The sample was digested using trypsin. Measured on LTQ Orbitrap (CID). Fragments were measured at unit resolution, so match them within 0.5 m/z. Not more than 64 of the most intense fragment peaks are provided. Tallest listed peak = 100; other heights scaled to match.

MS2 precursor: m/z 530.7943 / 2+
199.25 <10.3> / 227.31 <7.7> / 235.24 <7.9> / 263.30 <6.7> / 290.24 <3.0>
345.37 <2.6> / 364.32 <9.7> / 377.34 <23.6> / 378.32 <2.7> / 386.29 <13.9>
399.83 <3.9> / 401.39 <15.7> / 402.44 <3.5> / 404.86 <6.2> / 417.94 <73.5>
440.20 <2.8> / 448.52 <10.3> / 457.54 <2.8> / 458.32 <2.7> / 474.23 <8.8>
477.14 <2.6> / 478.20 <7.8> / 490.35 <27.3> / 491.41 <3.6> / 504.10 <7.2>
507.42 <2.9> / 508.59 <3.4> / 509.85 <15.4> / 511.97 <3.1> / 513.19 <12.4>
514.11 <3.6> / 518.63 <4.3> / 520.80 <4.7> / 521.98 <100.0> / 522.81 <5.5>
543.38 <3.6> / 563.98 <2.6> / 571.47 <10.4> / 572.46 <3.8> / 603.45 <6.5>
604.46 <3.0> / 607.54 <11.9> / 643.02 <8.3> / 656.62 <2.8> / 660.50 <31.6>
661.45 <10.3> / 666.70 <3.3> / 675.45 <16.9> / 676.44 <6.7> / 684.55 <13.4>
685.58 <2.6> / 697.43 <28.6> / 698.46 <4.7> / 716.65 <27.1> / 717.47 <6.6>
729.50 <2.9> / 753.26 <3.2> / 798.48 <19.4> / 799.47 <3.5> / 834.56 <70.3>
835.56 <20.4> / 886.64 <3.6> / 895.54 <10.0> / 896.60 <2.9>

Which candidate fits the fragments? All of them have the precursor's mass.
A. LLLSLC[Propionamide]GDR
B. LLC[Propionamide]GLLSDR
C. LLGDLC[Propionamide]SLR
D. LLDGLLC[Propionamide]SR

Answer: B

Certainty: fairly high, 90%
Explained peaks: 290.24 [y2 +DR], 377.34 [y3 +S], 490.35 [y4 +L], 603.45 [y5 +L], 660.50 [y6 +G], 834.56 [y7 +C[Propionamide]], 417.94 [y7++], 227.31 [b2 +LL], 401.39 [b3 +C[Propionamide]], 571.47 [b5 +GL], 684.55 [b6 +L], 886.64 [b8 +SD], 199.25 [a2], 521.98 [precursor-H2O++], 378.32 [y3 isotope], 402.44 [b3 isotope], 491.41 [y4 isotope], 572.46 [b5 isotope], 604.46 [y5 isotope], 661.45 [y6 isotope], 685.58 [b6 isotope], 835.56 [y7 isotope]